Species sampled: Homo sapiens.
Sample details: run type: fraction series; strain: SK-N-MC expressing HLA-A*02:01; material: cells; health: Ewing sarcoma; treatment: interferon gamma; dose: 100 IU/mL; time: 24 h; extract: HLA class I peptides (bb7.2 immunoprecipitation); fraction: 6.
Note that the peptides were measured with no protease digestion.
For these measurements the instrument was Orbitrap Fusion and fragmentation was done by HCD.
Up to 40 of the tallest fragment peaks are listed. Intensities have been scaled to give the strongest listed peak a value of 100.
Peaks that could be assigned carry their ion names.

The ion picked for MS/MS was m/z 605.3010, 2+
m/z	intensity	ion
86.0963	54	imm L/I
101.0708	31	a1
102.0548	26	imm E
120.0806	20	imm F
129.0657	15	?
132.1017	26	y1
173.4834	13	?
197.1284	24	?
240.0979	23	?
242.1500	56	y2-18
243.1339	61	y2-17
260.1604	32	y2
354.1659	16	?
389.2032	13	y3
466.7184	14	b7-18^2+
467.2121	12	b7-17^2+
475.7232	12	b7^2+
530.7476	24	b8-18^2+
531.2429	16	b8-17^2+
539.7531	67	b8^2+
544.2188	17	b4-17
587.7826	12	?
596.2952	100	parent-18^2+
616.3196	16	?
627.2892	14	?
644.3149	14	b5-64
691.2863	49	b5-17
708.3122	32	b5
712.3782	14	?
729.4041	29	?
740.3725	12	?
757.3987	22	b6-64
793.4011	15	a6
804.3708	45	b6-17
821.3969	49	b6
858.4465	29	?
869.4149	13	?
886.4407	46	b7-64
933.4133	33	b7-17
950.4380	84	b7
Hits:
#1 QM[Oxidation]REFLEQL | 99%
Chemical formula: C52H84N14O17S
Calculated mass: 1208.5860 Da
Share of listed intensity explained: 81%
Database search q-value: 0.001
From protein: Mis18-binding protein 1 (MIS18BP1, Q6P0N0)
Protein positions: 973-981
Organism: Homo sapiens
Precursor neutral mass: 1208.587 Da